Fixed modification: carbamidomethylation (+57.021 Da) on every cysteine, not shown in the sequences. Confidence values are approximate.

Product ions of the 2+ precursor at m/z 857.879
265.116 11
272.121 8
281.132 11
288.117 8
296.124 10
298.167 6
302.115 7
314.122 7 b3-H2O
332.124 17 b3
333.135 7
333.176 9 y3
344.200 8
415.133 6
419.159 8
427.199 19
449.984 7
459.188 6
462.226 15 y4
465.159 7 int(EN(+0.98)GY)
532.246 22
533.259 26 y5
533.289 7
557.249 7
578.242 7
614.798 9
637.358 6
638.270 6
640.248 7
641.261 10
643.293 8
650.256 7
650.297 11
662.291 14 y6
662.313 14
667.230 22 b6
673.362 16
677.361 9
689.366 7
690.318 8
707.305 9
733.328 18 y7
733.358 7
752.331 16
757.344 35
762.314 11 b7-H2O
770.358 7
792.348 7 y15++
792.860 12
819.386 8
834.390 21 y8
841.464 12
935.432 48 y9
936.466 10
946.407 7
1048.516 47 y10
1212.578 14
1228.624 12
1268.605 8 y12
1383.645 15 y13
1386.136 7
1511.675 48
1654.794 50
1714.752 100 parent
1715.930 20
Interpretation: MAEN(+0.98)GYITTAEAEDAK, probability 0.98
Mods: deamidation on N4 | Chemical formula: C71H111N17O30S | Backbone bonds with an ion: 11 of 15 | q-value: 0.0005 | Source protein: Penicillin-binding protein 1A (BruAb1_0926, Q57DJ4) | Taxon: Brucella abortus | Order not shown by the fragments: A2-E3, G5-Y6, D14-K16

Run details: Sample species: Brucella abortus. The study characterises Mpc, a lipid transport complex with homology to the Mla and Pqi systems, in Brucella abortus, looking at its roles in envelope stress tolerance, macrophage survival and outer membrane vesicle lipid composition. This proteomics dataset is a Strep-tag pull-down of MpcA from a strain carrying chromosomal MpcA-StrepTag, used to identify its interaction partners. The digest was prepared with trypsin. Spectra were acquired on timsTOF Pro.